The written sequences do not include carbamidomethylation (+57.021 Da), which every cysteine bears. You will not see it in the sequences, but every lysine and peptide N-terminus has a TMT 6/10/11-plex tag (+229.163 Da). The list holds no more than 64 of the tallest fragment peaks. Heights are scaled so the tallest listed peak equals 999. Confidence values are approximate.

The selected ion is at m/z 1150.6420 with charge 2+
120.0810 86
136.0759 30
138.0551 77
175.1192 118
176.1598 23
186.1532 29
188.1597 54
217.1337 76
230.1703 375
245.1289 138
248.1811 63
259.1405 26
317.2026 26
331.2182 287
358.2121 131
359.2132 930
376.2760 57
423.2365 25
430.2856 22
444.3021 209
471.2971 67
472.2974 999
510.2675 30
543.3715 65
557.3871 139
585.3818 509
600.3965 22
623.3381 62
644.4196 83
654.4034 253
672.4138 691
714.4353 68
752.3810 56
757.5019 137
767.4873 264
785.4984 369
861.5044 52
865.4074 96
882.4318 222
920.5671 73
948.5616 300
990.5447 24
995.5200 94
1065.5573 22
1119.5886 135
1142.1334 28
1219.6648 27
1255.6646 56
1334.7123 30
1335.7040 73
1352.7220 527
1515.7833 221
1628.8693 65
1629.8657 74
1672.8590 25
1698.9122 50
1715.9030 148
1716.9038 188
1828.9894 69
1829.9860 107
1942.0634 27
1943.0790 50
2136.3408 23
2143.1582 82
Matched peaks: y1 at 175.1192, y3 at 423.2365, y4 at 510.2675, y8 at 882.4318, y9 at 995.5200, y11 at 1255.6646, y12 at 1352.7220, y13 at 1515.7833, y14 at 1628.8693, y15 at 1715.9030, y16 at 1828.9894, y17 at 1942.0634, b1 at 359.2132, b2 at 472.2974, b3 at 585.3818, b4 at 672.4138, b5 at 785.4984, b6 at 948.5616, y2-NH3 at 259.1405, y8-NH3 at 865.4074, y12-H2O at 1334.7123, y12-NH3 at 1335.7040, b4-H2O at 654.4034, b5-H2O at 767.4873, a1 at 331.2182, a2 at 444.3021, a3 at 557.3871, a4 at 644.4196, a5 at 757.5019, a6 at 920.5671, p-NH3^2 at 1142.1334, internal-PF-CO at 217.1337, internal-PF at 245.1289, internal-PFL at 358.2121, internal-PFLL at 471.2971, Imm-F at 120.0810, Imm-Y at 136.0759, tag ion at 230.1703, y14+i at 1629.8657, y15+i at 1716.9038, y16+i at 1829.9860, y17+i at 1943.0790
Peptide: ELISLYPFLLPTSSSFTR
Probability: 99%
PTMs: only the fixed ones
Formula: C106[13C]4H171N22[15N]O30
Monoisotopic mass: 2299.2667 Da
Precursor error: +1.2 ppm
Share of listed intensity explained: 89%
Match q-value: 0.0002
From protein: Transforming growth factor-beta receptor-associated protein 1 (TGFBRAP1, Q8WUH2)
Neutral mass: 2299.269 Da
Residues the ladder does not order: F8-L9, P11-S14, F16-T17

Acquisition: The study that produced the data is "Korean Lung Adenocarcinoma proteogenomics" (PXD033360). Sample source (organism): Homo sapiens. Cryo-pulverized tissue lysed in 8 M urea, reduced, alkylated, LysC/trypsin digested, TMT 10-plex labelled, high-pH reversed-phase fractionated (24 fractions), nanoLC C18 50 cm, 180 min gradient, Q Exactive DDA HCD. Sample details: material: lung tissue; clinical group: never-smoker lung adenocarcinoma without EGFR or ALK alteration; extract: tryptic peptides, high-pH reversed-phase fraction, global proteome; fraction: 4. Protease: trypsin. Run on Q Exactive, fragmented with HCD.